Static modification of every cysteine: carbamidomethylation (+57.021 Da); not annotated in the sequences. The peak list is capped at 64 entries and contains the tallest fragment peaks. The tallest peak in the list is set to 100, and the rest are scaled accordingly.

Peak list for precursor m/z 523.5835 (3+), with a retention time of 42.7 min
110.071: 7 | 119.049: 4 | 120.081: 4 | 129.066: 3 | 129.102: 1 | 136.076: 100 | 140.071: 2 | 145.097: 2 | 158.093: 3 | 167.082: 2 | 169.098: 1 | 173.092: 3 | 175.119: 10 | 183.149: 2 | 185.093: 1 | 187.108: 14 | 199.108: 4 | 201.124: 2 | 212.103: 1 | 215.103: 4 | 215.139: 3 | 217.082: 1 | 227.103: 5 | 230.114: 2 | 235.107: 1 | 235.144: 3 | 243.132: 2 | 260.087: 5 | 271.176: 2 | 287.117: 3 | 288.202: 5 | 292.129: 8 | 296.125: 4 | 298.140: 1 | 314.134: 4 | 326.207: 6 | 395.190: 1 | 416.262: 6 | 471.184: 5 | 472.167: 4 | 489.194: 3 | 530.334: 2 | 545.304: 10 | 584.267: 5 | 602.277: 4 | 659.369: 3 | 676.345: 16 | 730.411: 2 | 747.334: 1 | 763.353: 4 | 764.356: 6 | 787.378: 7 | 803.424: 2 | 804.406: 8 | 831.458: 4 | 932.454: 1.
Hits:
#1 QTSGDLYQMEQIR (0.99)
Modified residues: none
Formula: C65H105N19O24S
Matched intensity: 64%
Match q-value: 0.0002
Protein: N-acetylneuraminate lyase (nanA, P0A6L5)
Organism: Escherichia coli
Neutral mass: 1567.729 Da
Stretches of unproven order: Q1-T2, S3-D5
Peaks accounted for: {"Imm-Y": 136.076, "y1-NH3+": 158.093, "y1+": 175.119, "b2-H2O+": 212.103, "b2+": 230.114, "int. SGD": 260.087, "y2-NH3+": 271.176, "y2+": 288.202, "int. YQ": 292.129, "y3+": 416.262, "b5-H2O+": 471.184, "b5-NH3+": 472.167, "b5+": 489.194, "y4+": 545.304, "b6-H2O+": 584.267, "b6+": 602.277, "y5+": 676.345, "b7-H2O+": 747.334, "y6-NH3+": 787.378, "y6+": 804.406}

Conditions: Species: Escherichia coli. Sample conditions: run type: fraction series; material: cells; pool: peptides of all growth temperatures (37°C and 42°C); extract: high pH reversed-phase peptide fraction. Proteins were digested with trypsin. The mass spectrometer was Q Exactive.